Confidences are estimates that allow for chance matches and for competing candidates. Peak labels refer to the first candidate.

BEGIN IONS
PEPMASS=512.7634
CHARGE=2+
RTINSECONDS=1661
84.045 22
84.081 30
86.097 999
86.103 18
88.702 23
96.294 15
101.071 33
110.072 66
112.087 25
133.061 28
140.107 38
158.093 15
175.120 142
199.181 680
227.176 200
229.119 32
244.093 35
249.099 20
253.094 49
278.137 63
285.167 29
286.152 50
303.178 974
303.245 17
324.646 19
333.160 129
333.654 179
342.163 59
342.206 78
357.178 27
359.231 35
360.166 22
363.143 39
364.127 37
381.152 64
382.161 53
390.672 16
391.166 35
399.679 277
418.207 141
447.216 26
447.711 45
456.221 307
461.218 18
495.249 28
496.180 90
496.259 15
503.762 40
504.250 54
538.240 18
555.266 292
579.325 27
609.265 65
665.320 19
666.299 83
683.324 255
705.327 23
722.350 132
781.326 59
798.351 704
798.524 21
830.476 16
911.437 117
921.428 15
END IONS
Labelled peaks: 175.120 y1 | 303.178 y2 | 418.207 y3 | 555.266 y4 | 278.137 y4^2 | 683.324 y5 | 342.163 y5^2 | 798.351 y6 | 399.679 y6^2 | 911.437 y7 | 456.221 y7^2 | 227.176 b2 | 342.206 b3 | 722.350 b6 | 158.093 y1-NH3 | 285.167 y2-H2O | 286.152 y2-NH3 | 538.240 y4-NH3 | 665.320 y5-H2O | 666.299 y5-NH3 | 333.160 y5-H2O^2 | 333.654 y5-NH3^2 | 781.326 y6-NH3 | 390.672 y6-H2O^2 | 391.166 y6-NH3^2 | 447.216 y7-H2O^2 | 447.711 y7-NH3^2 | 705.327 b6-NH3 | 199.181 a2 | 503.762 precursor-H2O^2 | 504.250 precursor-NH3^2 | 229.119 internal-LD | 244.093 internal-DQ | 253.094 internal-HD | 357.178 internal-LDQ | 381.152 internal-DQH | 496.180 internal-DQHD | 84.045 Imm-Q-NH3 | 86.097 Imm-L/I | 101.071 Imm-Q | 110.072 Imm-H | 112.087 Imm-R-NH3
Suggested sequence: LLDQHDQR (0.99)
Modifications: none; Chemical formula: C42H69N15O15; Error: +2.4 ppm; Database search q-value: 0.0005; Source protein: Transcription initiation factor IIE subunit beta (GTF2E2, P29084); Neutral mass: 1023.512 Da; Order not fixed by the main ion series: none

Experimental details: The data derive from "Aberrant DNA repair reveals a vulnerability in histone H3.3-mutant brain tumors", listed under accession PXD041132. Organism(s): Homo sapiens. Sample conditions: strain: U2OS; material: cells (histone gel bands from total extract). Proteolytic enzyme: trypsin. MS2 spectra: HCD, acquired on Q Exactive HF.